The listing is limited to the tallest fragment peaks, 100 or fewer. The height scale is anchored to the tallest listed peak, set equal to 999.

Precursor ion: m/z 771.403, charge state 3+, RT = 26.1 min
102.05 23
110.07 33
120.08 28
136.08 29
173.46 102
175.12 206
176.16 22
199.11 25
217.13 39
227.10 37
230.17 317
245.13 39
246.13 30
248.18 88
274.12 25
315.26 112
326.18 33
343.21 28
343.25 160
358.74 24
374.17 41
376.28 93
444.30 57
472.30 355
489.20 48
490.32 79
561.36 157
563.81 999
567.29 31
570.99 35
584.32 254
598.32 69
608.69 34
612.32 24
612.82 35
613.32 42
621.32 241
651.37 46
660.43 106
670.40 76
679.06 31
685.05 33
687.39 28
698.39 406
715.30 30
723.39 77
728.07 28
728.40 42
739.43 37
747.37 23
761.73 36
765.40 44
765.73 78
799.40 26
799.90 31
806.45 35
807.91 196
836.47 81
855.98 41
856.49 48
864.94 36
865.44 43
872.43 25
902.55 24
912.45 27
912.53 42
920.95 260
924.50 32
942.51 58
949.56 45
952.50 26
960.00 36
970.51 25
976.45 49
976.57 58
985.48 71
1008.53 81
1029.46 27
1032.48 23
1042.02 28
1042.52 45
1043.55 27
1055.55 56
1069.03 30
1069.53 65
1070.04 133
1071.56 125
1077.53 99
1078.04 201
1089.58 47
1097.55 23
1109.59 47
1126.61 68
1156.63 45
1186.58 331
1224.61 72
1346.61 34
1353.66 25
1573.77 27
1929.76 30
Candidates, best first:
* (+229.16)-IEPEPFEN(+0.98)C(+57.02)LLRPGSPAR, 99%
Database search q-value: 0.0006; Protein match: Glutathione synthetase (GSS, P48637); Location: 401-418; Neutral mass: 2311.187 Da
Peak labels: 563.81 = y10^2, 698.39 = b4, 472.30 = b2, 1186.58 = b8, 230.17 = intact tag, 920.95 = y16^2, 584.32 = y6, 621.32 = y11^2, 175.12 = y1, 807.91 = y14^2, 343.25 = b1, 1070.04 = b17^2 iso1, 1071.56 = b7, 315.26 = a1, 836.47 = y8-NH3, 765.73 = precursor-NH3^3, 723.39 = y7-NH3, 670.40 = a4, 1224.61 = y11-NH3, 985.48 = y17^2, 1126.61 = y10, 1069.53 = b17^2, 942.51 = b6, 444.30 = a2, 489.20 = int. PFEN(+0.98), 1109.59 = y10-NH3, 949.56 = y9-NH3, 765.40 = precursor-H2O^3, 865.44 = b12^2 iso1, 613.32 = y11-NH3^2 iso1, 374.17 = int. EPF, 217.13 = int. PF-CO, 245.13 = int. PF, 227.10 = int. EP, 864.94 = b12^2, 612.82 = y11-NH3^2, 1346.61 = b9, 326.18 = y3-NH3, 924.50 = b6-H2O, 799.90 = y14-NH3^2 iso1, 567.29 = y6-NH3, 715.30 = int. PEPFEN(+0.98), 246.13 = int. C(+57.02)L-CO, 120.08 = F immonium, 343.21 = y3, 912.45 = y16-NH3^2, 799.40 = y14-NH3^2, 274.12 = int. C(+57.02)L, 1353.66 = y12-NH3, 872.43 = y15^2, 199.11 = int. EP-CO, 612.32 = y11-H2O^2, 102.05 = E immonium

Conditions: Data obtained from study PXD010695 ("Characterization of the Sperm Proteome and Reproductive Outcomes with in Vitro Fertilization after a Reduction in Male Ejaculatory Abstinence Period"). Sampled organism(s): Homo sapiens. Sample details: material: sperm from semen; clinical group: normal. The protease here was trypsin. Run on Orbitrap Fusion, fragmented with HCD.